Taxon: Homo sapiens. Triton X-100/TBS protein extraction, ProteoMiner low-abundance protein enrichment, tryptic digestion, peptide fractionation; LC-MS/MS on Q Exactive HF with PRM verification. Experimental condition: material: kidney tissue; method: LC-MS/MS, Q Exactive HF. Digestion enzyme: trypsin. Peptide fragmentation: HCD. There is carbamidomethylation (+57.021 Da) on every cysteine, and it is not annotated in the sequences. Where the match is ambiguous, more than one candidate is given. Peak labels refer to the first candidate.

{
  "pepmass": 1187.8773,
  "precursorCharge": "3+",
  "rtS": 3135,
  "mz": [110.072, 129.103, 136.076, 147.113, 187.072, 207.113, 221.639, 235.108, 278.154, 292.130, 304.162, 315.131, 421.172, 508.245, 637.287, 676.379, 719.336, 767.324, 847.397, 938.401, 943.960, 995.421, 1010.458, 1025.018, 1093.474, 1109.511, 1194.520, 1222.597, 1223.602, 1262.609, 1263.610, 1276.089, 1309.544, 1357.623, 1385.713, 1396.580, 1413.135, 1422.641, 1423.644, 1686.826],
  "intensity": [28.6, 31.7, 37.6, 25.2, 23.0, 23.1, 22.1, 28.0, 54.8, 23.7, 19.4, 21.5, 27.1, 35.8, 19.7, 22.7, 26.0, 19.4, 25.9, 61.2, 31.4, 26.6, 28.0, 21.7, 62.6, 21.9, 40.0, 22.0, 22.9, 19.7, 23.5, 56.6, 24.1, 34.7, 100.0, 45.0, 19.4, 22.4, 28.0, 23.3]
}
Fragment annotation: 147.113: y1; 278.154: y2; 508.245: y4; 637.287: y5; 1093.474: y9; 1194.520: y10; 1309.544: y11; 1396.580: y12; 767.324: y13++; 938.401: y17++; 995.421: y18++; 1276.089: y23++; 1357.623: y24++; 1109.511: y30+++; 235.108: b2; 292.130: b3; 421.172: b4; 719.336: b7; 847.397: b8; 1010.458: b9; 129.103: y1-H2O; 1413.135: y25-NH3++; 207.113: a2; 187.072: int(GE); 315.131: int(GEQ); 676.379: int(PTHLIN); 110.072: immonium H; 136.076: immonium Y
Leading candidate: YAGEQGLQYPTHLINPSASHSDTPETEETEMK isolated at M+1
Conf.: 0.90
PTMs: none; Matched intensity: 71%; Bonds covered: 17 of 31; Residues the ladder does not order: Y1-A2, Q5-L7, P10-I14, P16-S19, P24-E27, T29-E30